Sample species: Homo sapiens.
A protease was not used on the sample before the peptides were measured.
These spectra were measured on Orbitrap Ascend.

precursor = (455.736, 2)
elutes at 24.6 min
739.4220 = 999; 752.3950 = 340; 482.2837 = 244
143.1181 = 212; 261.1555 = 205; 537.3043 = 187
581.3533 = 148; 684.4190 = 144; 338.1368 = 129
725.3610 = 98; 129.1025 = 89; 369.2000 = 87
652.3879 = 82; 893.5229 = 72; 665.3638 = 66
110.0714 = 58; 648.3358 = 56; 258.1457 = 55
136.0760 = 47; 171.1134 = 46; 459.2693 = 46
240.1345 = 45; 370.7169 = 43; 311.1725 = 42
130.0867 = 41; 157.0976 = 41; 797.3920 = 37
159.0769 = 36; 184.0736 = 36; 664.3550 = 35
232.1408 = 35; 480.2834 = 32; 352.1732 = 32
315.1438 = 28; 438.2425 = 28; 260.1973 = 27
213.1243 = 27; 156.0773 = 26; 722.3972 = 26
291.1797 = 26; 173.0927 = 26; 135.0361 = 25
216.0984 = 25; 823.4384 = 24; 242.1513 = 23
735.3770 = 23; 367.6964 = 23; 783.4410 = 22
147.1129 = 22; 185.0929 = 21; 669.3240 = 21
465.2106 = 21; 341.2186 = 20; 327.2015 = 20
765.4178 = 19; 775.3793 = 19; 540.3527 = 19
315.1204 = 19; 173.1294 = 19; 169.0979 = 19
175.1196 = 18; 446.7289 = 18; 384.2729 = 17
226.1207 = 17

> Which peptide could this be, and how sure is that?
SASQGGYLK
Confidence: secure, 99%

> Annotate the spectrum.
752.3950 = y(7) | 537.3043 = y(5) | 129.1025 = y(1)-18 | 665.3638 = y(6) | 648.3358 = y(6)-17 | 136.0760 = Y immonium | 130.0867 = y(1)-17 | 159.0769 = b(2) | 480.2834 = y(4) | 260.1973 = y(2) | 823.4384 = y(8) | 367.6964 = y(7)-18^2 | 147.1129 = y(1) | 446.7289 = prec-18^2
Further peaks fit a co-eluting peptide: AVSAVIHGR, charge 2, m/z 455.27; its peaks: 171.1134 = b(2) | 175.1196 = y(1) | 232.1408 = y(2) | 258.1457 = b(3) | 369.2000 = y(3) | 482.2837 = y(4) | 581.3533 = y(5) | 652.3879 = y(6) | 739.4220 = y(7)